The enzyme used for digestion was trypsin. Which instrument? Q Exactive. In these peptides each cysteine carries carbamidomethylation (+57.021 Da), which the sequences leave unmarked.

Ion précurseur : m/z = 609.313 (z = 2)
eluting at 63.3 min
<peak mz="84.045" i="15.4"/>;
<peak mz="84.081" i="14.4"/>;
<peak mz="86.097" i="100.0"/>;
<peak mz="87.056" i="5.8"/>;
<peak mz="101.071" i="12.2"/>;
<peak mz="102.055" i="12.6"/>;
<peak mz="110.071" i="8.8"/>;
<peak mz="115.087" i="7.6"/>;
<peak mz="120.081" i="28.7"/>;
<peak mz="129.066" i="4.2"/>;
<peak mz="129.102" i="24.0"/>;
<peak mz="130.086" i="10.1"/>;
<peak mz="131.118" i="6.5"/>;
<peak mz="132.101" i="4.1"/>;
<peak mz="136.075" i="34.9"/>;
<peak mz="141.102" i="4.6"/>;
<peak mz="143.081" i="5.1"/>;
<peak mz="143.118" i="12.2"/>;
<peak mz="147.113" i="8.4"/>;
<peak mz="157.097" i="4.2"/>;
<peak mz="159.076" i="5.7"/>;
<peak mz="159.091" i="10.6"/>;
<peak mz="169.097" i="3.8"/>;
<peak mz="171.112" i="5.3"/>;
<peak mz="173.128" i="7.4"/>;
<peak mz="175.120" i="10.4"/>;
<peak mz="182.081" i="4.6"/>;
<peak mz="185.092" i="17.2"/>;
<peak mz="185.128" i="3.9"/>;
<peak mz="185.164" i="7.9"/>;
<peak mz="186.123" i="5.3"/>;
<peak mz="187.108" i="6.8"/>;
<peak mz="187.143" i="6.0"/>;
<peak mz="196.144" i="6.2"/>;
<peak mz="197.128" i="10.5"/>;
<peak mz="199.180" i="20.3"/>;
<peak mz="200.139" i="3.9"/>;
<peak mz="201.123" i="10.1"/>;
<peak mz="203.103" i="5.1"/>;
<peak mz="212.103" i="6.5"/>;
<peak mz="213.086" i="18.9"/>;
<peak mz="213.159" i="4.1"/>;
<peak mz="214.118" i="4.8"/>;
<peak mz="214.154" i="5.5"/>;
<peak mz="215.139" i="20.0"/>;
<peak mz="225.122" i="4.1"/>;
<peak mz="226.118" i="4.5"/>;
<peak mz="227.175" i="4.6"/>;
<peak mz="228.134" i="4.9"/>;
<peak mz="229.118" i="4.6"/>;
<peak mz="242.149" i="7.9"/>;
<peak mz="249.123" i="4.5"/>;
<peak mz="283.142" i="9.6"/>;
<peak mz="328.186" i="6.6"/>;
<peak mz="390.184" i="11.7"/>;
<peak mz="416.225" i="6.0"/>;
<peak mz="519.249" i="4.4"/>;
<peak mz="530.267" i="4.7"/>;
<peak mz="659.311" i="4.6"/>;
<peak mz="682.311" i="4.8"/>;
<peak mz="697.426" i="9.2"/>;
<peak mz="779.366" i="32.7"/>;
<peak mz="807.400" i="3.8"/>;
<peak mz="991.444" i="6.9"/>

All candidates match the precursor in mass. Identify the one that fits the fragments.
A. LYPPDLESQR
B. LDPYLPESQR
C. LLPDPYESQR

Final answer: C, LLPDPYESQR.

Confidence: 98%
Peak identities:
m/z 84.045: immonium E-H2O
m/z 86.097: immonium L/I
m/z 101.071: immonium Q
m/z 102.055: immonium E
m/z 136.075: immonium Y
m/z 175.120: y(1)+
m/z 199.180: a(2)+
m/z 227.175: b(2)+
m/z 390.184: y(6)++
m/z 519.249: y(4)+
m/z 682.311: y(5)+
m/z 779.366: y(6)+
m/z 991.444: y(8)+